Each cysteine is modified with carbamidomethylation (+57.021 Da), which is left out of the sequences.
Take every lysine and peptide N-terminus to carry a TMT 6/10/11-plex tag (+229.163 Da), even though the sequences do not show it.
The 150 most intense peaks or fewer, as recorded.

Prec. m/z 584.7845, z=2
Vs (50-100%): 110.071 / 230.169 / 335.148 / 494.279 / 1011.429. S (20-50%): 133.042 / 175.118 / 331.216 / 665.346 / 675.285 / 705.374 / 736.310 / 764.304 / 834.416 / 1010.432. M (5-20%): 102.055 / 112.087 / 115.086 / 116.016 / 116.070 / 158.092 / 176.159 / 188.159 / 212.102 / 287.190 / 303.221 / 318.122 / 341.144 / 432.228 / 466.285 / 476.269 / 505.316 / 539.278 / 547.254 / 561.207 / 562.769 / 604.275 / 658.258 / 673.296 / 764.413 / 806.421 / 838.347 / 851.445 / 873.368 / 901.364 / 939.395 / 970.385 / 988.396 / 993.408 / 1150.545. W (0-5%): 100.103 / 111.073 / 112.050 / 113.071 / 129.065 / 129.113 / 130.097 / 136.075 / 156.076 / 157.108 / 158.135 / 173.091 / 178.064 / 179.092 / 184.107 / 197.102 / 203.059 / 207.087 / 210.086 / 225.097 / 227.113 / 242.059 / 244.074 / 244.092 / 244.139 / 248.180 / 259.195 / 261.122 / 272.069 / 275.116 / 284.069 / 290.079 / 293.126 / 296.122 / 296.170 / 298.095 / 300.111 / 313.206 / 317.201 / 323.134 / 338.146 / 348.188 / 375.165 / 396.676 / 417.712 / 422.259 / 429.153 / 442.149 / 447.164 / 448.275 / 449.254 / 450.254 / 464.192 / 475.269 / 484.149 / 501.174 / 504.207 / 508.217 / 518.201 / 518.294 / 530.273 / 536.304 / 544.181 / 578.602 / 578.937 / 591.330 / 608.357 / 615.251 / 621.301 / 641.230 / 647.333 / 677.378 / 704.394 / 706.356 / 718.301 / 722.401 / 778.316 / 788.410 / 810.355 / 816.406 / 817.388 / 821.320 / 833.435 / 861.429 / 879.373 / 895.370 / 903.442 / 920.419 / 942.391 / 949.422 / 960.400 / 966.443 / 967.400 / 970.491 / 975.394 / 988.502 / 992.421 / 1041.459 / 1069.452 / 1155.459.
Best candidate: TYPNECR
Confidence in the match: 0.98
Modified residues: only the fixed ones | Chemical formula: C46[13C]4H78N13[15N]O16S | Monoisotopic mass: 1167.5545 Da | Share of listed intensity explained: 42% | Bond coverage: 6 of 6 | Protein: Kazal-like domain-containing protein (NEMVEDRAFT_v1g107508, A7S7B8) | Residues: 122-128 | Taxon: Nematostella vectensis
Fragment ions:
mz,ion
175.118,y1
335.148,y2
464.192,y3
675.285,y5
338.146,y5^2+
838.347,y6
331.216,b1
494.279,b2
591.330,b3
705.374,b4
834.416,b5
157.108,y1-H2O
158.092,y1-NH3
318.122,y2-NH3
447.164,y3-NH3
561.207,y4-NH3
658.258,y5-NH3
821.320,y6-NH3
476.269,b2-H2O
816.406,b5-H2O
817.388,b5-NH3
303.221,a1
466.285,a2
677.378,a4
806.421,a5
323.134,internal PNE-H2O
341.144,internal PNE
375.165,internal YPN
501.174,internal PNEC
504.207,internal YPNE
102.055,immonium E
112.087,immonium R-NH3
129.113,immonium R
133.042,immonium C(cam)
136.075,immonium Y
230.169,intact tag

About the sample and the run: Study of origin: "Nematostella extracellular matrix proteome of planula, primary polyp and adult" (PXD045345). The sample analysed here came from Nematostella vectensis. Recorded for this sample: material: decellularized mesoglea (extracellular matrix). Proteins were subjected to digestion with trypsin. Instrument for these spectra: Q Exactive.